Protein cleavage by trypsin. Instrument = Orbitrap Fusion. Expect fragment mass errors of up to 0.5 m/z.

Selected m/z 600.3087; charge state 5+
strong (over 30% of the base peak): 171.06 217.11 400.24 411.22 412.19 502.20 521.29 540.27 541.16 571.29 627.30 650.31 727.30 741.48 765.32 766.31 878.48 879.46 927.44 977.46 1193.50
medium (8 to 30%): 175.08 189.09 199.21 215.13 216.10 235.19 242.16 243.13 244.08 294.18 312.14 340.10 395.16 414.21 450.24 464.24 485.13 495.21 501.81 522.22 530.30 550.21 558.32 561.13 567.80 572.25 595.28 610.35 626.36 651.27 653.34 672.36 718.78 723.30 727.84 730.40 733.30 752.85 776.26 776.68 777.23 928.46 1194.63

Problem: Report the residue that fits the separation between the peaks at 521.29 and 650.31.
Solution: The gap amounts to 129.02; the matching residue is glutamate (E) at residue mass 129.04.

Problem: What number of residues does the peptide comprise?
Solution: 26 residues.

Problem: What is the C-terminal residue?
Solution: R, arginine.

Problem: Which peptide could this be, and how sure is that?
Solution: QSVNELSFNVHTHPTLSEVLDEAFKR, very high

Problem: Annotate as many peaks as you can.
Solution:
y1 175.08
y3 450.24
y13(3+) 502.20
y4 521.29
b5 558.32
y16(3+) 627.30
y5 650.31
y5 isotope 651.27
b6-H2O 653.34
y13(2+) 752.85
y6 765.32
y6 isotope 766.31
y20(3+) 776.68
y7 878.48
y7 isotope 879.46
y8 977.46
y10 1193.50
y10 isotope 1194.63